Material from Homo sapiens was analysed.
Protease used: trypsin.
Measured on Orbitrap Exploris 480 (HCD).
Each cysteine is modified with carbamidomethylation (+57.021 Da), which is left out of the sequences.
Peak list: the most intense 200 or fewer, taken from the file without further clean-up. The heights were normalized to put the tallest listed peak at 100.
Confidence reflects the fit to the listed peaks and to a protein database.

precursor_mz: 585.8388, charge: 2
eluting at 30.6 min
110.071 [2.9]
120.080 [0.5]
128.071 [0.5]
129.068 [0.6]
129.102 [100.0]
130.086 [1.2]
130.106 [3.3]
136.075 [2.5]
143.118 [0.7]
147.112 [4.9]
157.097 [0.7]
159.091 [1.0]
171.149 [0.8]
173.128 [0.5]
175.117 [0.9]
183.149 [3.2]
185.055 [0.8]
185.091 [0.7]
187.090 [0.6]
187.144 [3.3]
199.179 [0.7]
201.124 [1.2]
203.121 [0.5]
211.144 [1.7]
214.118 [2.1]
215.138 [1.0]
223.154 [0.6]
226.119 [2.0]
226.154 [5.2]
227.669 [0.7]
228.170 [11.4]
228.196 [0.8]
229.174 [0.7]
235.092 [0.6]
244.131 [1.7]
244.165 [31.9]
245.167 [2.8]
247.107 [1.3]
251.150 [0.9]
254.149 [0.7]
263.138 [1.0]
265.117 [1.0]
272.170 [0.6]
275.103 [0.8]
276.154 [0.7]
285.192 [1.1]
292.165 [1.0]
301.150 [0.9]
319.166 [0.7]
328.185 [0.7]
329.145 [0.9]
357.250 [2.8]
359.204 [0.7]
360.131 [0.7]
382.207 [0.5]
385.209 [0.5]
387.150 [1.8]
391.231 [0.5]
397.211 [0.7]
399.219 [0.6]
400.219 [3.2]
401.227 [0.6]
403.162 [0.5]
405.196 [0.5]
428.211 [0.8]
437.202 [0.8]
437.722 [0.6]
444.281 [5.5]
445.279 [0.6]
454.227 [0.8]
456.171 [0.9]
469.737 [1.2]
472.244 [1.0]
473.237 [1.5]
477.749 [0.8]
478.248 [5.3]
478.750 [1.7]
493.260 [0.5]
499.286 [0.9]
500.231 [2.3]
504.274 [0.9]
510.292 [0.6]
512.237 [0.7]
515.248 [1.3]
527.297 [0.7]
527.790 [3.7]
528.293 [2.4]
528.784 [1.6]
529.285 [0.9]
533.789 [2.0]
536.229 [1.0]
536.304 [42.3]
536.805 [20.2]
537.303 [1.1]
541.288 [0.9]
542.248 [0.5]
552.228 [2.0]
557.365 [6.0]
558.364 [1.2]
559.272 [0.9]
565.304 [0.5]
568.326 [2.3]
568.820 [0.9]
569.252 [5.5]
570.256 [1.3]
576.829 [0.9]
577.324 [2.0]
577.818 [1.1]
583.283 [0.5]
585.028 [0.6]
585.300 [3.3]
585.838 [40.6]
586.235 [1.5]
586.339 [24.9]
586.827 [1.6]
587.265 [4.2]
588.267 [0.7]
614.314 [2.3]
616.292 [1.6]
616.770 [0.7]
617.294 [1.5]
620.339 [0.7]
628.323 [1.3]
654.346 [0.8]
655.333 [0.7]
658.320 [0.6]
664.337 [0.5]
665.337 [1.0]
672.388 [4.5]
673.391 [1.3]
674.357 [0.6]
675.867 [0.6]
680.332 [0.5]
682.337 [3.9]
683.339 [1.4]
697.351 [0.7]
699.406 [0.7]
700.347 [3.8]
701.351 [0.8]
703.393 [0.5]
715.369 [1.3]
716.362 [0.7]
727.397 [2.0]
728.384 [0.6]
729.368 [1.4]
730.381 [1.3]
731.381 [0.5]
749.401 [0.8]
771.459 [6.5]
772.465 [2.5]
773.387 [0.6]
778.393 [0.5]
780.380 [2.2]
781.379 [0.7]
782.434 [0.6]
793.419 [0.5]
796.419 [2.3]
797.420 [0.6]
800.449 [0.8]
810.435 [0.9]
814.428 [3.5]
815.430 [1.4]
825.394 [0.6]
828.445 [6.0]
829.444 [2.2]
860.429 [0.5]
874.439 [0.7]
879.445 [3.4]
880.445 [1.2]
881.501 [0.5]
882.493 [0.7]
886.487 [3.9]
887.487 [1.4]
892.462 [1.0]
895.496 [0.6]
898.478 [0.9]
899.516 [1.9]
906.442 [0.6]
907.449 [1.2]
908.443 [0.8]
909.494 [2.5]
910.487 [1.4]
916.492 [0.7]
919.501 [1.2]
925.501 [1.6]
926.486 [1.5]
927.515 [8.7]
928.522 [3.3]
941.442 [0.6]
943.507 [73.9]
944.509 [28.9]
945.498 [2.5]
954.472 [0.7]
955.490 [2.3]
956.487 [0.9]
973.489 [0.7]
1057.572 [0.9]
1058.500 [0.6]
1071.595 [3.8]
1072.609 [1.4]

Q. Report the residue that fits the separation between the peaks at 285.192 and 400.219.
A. Measured gap 115.027 versus residue mass 115.027: a match to aspartate (D).

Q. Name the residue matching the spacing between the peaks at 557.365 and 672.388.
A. Here the gap is 115.023, a match for aspartate (D) with its residue mass of 115.027.

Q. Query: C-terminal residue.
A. K, lysine.

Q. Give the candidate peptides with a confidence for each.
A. VKGDVDISLPK 99%

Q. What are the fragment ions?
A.
| m/z | ion |
|---|---|
| 147.112 | y1 |
| 244.165 | y2 |
| 357.250 | y3 |
| 444.281 | y4 |
| 557.365 | y5 |
| 672.388 | y6 |
| 771.459 | y7 |
| 886.487 | y8 |
| 943.507 | y9 |
| 1071.595 | y10 |
| 536.304 | y10^2 |
| 228.170 | b2 |
| 285.192 | b3 |
| 400.219 | b4 |
| 499.286 | b5 |
| 614.314 | b6 |
| 727.397 | b7 |
| 814.428 | b8 |
| 927.515 | b9 |
| 129.102 | y1-18 |
| 130.086 | y1-17 |
| 226.154 | y2-18 |
| 328.185 | y6-17^2 |
| 925.501 | y9-18 |
| 926.486 | y9-17 |
| 527.297 | y10-18^2 |
| 527.790 | y10-17^2 |
| 211.144 | b2-17 |
| 382.207 | b4-18 |
| 796.419 | b8-18 |
| 909.494 | b9-18 |
| 504.274 | b10-17^2 |
| 699.406 | a7 |
| 899.516 | a9 |
| 576.829 | prec-18^2 |
| 577.324 | prec-17^2 |
| 585.838 | prec^2 |
| 173.128 | int IS-28 |
| 201.124 | int IS |
| 301.150 | int KGD |
| 387.150 | int GDVD |
| 130.106 | y1-18 isotope |
| 229.174 | b2 isotope |
| 245.167 | y2 isotope |
| 401.227 | b4 isotope |
| 528.293 | y10-17^2 isotope |
| 536.805 | y10^2 isotope |
| 537.303 | y10^2 2nd isotope |
| 558.364 | y5 isotope |
| 586.339 | prec^2 isotope |
| 673.391 | y6 isotope |
| 772.465 | y7 isotope |
| 797.420 | b8-18 isotope |
| 815.430 | b8 isotope |
| 887.487 | y8 isotope |
| 928.522 | b9 isotope |
| 944.509 | y9 isotope |
Likely co-fragmented peptide: YKVDFIEEK, 2+, precursor 585.81. Ions: y2 276.154, b2 292.165, b3 391.231, y3 405.196, y6 780.380, y7 879.445